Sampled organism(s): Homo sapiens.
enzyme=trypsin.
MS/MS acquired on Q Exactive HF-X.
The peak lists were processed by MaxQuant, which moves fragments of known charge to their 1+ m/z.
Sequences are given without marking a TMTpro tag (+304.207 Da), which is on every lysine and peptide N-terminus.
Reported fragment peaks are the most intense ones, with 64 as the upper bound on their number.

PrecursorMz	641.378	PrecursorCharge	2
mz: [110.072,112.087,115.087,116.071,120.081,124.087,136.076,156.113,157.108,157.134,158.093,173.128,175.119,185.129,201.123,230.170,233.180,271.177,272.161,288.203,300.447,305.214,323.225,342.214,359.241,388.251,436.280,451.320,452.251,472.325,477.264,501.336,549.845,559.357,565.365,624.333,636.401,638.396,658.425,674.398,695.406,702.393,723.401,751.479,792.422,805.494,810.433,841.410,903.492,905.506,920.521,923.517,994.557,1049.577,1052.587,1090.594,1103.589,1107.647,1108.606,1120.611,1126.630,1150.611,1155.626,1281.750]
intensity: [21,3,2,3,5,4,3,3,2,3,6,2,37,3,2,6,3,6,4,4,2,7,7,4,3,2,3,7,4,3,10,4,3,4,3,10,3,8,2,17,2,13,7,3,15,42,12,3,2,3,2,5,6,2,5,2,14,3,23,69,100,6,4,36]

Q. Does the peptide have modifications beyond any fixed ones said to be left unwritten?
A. No, nothing to report.

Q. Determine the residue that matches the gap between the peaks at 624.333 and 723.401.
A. They sit 99.068 apart, and that matches valine (V) (residue mass 99.068).

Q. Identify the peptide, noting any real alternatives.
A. GDFVSLALR
Probability: 99%

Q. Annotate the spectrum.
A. 175.119 y1; 288.203 y2; 359.241 y3; 472.325 y4; 559.357 y5; 658.425 y6; 805.494 y7; 920.521 y8; 477.264 b2; 624.333 b3; 723.401 b4; 810.433 b5; 923.517 b6; 994.557 b7; 1107.647 b8; 157.108 y1-18; 158.093 y1-17; 271.177 y2-17; 342.214 y3-17; 903.492 y8-17; 452.251 y8-17(2+); 792.422 b5-18; 905.506 b6-18; 695.406 a4; 1281.750 prec; 272.161 int(SLA); 112.087 R-17 immonium; 120.081 F immonium; 305.214 whole tag

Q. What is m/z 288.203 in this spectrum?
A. m/z 288.203 is assigned as y2, that is, the last 2 residues (LR), charge 1+.